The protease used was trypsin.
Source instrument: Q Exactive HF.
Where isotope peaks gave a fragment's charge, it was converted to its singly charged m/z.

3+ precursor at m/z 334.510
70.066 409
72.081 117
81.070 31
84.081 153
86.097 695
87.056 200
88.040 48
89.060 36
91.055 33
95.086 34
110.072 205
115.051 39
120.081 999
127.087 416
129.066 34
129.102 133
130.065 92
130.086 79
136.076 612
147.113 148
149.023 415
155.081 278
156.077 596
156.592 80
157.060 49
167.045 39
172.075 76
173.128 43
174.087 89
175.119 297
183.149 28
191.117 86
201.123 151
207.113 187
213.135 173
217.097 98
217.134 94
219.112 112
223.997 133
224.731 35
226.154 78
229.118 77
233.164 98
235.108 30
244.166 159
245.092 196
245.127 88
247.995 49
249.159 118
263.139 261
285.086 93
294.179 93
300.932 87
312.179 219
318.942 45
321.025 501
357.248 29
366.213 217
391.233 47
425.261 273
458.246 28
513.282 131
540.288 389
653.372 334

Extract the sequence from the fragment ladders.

The precursor has m/z 334.510 and charge 3+, which gives a neutral mass of 1000.508 Da.

y ladder, starting at 19.018 for water plus a proton, read from the C-terminus:
y1 175.119: +156.101 = R
y2 312.179: +137.060 = H
y3 425.261: +113.082 = L/I
y4 540.288: +115.027 = D
y5 653.372: +113.084 = L/I
How far from the last y ion to MH+? 348.14 = a gap of unknown composition

Together the steps give [348.14]LDLHR, with each open stretch written as its mass. Mass does not tell L from I, so L stands for either.

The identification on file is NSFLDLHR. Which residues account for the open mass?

348.14: NSF, 348.143 by calculation
Calculated mass 1000.509 Da; observed 1000.508 Da.

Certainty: probable
Marked peaks:
* 86.097 = imm. L/I
* 87.056 = a1
* 88.040 = imm. D
* 110.072 = imm. H
* 120.081 = imm. F
* 156.592 = y2^2
* 174.087 = a2
* 175.119 = y1
* 213.135 = y3^2
* 312.179 = y2
* 425.261 = y3
* 540.288 = y4
* 653.372 = y5